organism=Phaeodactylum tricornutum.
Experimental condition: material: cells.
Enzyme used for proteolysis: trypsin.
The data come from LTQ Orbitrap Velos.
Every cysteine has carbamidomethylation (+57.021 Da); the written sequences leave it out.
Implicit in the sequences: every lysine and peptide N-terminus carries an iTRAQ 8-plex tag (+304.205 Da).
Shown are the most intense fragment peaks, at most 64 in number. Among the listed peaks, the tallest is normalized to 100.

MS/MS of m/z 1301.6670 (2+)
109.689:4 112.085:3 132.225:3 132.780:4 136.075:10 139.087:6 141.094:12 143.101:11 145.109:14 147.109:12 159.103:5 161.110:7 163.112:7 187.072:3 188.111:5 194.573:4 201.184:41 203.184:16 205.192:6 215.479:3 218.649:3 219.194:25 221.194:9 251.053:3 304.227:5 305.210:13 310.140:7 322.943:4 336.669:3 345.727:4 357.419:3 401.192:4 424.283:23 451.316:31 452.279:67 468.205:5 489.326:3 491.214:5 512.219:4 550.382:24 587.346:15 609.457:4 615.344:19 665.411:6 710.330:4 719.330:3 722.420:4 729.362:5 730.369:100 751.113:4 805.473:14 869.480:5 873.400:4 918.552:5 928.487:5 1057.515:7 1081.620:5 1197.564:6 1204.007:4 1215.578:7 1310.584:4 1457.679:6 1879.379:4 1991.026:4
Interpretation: FYDPTEGTLEYLGM[+15.9949]DVK
ID confidence: confident, 99%
Bonds covered: 8 of 16
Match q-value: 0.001
Order not shown by the fragments: P4-E6, G7-T8, L9-M14
Fragment assignments:
109.689 4 unknown
112.085 3 unknown
132.225 3 unknown
132.780 4 unknown
136.075 10 imm. Y
139.087 6 unknown
141.094 12 unknown
143.101 11 unknown
145.109 14 unknown
147.109 12 unknown
159.103 5 unknown
161.110 7 unknown
163.112 7 unknown
187.072 3 internal EG
188.111 5 unknown
194.573 4 unknown
201.184 41 unknown
203.184 16 unknown
205.192 6 unknown
215.479 3 unknown
218.649 3 unknown
219.194 25 unknown
221.194 9 unknown
251.053 3 unknown
304.227 5 unknown
305.210 13 intact tag
310.140 7 unknown
322.943 4 unknown
336.669 3 unknown
345.727 4 unknown
357.419 3 unknown
401.192 4 unknown
424.283 23 a1
451.316 31 y1
452.279 67 b1
468.205 5 unknown
489.326 3 unknown
491.214 5 unknown
512.219 4 unknown
550.382 24 y2
587.346 15 a2
609.457 4 unknown
615.344 19 b2
665.411 6 y3
710.330 4 unknown
719.330 3 unknown
722.420 4 unknown
729.362 5 unknown
730.369 100 b3
751.113 4 unknown
805.473 14 y5-CH4SO
869.480 5 unknown
873.400 4 unknown
918.552 5 y6-CH4SO
928.487 5 unknown
1057.515 7 b6
1081.620 5 y7-CH4SO
1197.564 6 b8-H2O
1204.007 4 unknown
1215.578 7 b8
1310.584 4 unknown
1457.679 6 unknown
1879.379 4 unknown
1991.026 4 unknown